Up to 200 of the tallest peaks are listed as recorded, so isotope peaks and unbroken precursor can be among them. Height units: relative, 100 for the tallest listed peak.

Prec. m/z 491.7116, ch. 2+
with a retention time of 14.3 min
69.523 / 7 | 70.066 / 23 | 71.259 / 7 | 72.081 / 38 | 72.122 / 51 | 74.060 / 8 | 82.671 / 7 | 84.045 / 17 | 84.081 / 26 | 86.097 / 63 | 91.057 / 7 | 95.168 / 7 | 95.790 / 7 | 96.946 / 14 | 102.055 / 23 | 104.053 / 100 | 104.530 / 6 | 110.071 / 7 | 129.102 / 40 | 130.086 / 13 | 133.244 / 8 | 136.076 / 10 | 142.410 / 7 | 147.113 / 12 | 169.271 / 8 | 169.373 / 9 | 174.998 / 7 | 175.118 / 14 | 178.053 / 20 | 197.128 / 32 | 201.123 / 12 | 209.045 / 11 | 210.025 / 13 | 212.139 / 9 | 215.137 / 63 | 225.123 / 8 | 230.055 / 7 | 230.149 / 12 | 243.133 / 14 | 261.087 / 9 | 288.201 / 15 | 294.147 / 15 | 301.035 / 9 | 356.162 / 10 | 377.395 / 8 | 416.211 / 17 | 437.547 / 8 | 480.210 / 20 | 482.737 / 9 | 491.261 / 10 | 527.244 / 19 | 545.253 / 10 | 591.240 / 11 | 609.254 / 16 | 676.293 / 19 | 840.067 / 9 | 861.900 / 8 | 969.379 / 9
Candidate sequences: {"ELMEGEM(+15.99)K": "secure"}
Modified residues: oxidation on M7
Elemental formula: C39H67N9O16S2
Monoisotopic mass: 981.4147 Da
Backbone bonds with an ion: 5 of 7
Organism: Nitrospira moscoviensis
Order not shown by the fragments: E1-L2, G5-E6
Peak annotations: 147.11 [y1], 294.15 [y2], 480.21 [y4], 609.25 [y5], 243.13 [b2], 129.10 [y1-H2O], 130.09 [y1-NH3], 230.15 [y2-CH4SO], 416.21 [y4-CH4SO], 545.25 [y5-CH4SO], 591.24 [y5-H2O], 676.29 [y6-CH4SO], 225.12 [b2-H2O], 356.16 [b3-H2O], 102.06 [a1], 215.14 [a2], 84.05 [Imm-E-H2O], 84.08 [Imm-K-NH3], 86.10 [Imm-L/I], 104.05 [Imm-M]

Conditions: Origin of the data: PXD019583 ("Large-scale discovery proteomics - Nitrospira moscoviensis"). Taxonomy: Nitrospira moscoviensis. Recorded for this sample: run type: fraction series; strain: M-1; genome: NZ_CP011801.1; material: cells; medium: NOB mineral salts medium with nitrite; setting: membrane bioreactor, steady state; extract: soluble protein fraction, high pH reversed-phase fractionated; fraction: high pH fraction 1. The peptides come from proteins digested with trypsin. These spectra were measured on Q Exactive.